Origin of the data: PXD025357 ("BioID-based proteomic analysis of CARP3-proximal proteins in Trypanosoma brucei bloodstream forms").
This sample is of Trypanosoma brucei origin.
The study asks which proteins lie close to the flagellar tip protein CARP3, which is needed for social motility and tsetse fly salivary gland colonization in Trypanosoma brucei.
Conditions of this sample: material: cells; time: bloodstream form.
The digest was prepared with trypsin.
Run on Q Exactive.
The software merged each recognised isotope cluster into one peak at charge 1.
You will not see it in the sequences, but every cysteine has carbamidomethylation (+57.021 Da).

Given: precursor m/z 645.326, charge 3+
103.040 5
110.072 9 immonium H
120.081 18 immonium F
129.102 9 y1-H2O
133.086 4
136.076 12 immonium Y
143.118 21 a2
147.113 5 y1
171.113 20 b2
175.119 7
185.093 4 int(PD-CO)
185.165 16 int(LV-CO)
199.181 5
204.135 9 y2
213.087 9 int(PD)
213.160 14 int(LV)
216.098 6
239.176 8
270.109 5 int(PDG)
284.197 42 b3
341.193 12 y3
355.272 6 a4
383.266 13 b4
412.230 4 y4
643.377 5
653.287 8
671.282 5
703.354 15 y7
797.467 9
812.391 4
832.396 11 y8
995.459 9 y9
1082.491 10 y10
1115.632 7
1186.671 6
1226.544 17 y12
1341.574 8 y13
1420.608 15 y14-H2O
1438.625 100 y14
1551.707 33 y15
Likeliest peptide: GLLVLPDGSSYEGSFAHGK
Confidence: high
Modifications: none
Monoisotopic mass: 1932.9581 Da
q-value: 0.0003
Protein: MORN repeat-containing protein 1 (Tb06.26G9.330, Q587D3)
Residues: 297-315
Measured neutral mass: 1932.956 Da